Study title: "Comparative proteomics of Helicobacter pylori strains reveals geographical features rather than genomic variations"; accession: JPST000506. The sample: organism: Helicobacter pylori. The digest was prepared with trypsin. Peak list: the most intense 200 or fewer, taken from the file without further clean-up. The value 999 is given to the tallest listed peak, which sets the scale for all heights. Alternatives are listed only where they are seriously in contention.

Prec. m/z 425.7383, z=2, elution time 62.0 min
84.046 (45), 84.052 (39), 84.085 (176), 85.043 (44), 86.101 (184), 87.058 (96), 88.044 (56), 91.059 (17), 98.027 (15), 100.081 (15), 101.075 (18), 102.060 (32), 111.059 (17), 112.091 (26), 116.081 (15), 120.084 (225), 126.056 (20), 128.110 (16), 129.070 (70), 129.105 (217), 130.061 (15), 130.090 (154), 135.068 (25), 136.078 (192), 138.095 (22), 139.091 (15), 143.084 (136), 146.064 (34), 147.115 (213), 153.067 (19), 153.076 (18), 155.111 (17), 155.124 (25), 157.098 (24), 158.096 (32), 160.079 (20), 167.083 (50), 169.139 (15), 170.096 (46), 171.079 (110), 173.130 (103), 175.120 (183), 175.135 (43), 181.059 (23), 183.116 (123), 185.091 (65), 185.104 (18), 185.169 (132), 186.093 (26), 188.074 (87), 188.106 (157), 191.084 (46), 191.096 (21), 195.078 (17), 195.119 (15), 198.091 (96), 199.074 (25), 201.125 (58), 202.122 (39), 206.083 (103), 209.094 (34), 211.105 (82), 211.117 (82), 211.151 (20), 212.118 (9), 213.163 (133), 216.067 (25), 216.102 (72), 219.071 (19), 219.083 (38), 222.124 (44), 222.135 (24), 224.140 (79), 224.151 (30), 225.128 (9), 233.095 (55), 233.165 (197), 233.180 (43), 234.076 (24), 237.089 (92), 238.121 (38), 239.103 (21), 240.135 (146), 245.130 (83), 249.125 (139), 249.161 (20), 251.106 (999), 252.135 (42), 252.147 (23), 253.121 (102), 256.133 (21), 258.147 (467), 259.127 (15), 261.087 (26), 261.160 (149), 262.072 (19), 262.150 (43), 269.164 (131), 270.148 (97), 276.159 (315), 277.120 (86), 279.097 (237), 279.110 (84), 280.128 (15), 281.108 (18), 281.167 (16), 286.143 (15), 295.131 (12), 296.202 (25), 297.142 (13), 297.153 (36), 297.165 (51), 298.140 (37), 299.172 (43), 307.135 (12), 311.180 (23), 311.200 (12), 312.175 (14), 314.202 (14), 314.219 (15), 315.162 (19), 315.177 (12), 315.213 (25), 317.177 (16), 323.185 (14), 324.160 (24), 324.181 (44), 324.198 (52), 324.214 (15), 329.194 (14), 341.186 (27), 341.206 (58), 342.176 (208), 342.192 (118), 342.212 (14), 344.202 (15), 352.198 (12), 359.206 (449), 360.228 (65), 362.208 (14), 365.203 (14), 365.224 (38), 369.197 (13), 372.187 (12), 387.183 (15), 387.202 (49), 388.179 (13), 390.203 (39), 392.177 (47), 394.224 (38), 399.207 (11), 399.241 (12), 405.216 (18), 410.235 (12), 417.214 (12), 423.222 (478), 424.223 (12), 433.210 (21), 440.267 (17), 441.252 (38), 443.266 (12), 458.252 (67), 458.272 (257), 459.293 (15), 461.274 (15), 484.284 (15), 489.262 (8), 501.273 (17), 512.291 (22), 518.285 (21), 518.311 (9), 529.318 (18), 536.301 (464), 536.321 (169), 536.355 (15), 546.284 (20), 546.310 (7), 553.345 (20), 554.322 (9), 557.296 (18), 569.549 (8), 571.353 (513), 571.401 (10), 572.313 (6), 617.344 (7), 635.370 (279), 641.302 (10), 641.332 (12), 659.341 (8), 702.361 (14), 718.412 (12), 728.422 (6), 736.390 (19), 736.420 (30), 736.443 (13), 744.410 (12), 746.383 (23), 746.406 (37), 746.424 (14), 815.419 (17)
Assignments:
120.084	immonium F
147.115	y1
188.106	a2
198.091	b2-18
199.074	b2-17
216.102	b2
258.147	y2-18
259.127	y2-17
276.159	y2
297.153	b3-18
298.140	b3-17
315.162	b3
360.228	internal VLF
390.203	internal LFE
405.216	y3-18
410.235	b4-18
417.214	p-17(2+)
423.222	y3
424.223	y3 13C
461.274	internal TVLF
518.285	y4-18
536.301	y4
557.296	b5-18
635.370	y5
718.412	y6-18
736.420	y6
Rank 1: NTVLFEK
Conf.: firm, 99%
Elemental formula: C39H63N9O12
Mass error: +2.9 ppm
Explained intensity: 24%
Backbone bonds with an ion: 6 of 6
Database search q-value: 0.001
Neutral mass: 849.462 Da
Order not fixed by the main ion series: none